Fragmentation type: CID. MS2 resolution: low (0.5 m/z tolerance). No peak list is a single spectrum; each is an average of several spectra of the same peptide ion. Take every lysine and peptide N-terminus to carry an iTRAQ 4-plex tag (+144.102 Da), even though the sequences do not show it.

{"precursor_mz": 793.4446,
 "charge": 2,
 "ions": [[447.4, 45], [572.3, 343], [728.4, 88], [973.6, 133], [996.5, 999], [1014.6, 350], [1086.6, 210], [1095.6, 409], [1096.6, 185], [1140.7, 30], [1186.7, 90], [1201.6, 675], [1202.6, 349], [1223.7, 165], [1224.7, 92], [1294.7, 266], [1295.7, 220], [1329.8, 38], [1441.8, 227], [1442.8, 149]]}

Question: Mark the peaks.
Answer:
y(9)	996.5
y(10) +V	1095.6
y(11) +Q	1223.7
y(12) +A	1294.7
b(8)	973.6
b(9) +I	1086.6
b(10) +D	1201.6
b(4)-H2O	572.3
y(10) iso1	1096.6
b(10) iso1	1202.6
y(11) iso1	1224.7
y(12) iso1	1295.7

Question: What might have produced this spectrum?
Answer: FAQVTNPAIDPLR, 99%

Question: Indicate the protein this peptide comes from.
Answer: Ferredoxin-dependent glutamate synthase 1, chloroplastic/mitochondrial (GLU1, Q9ZNZ7), residues 608 to 620 (not unique: other genes encoding it, 1).

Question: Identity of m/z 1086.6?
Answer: The signal at m/z 1086.6 corresponds to b(9), namely the first 9 residues (FAQVTNPAI), charge 1+.

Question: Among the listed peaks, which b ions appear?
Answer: b8, b9 and b10.

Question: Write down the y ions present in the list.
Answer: y9, y10, y11 and y12.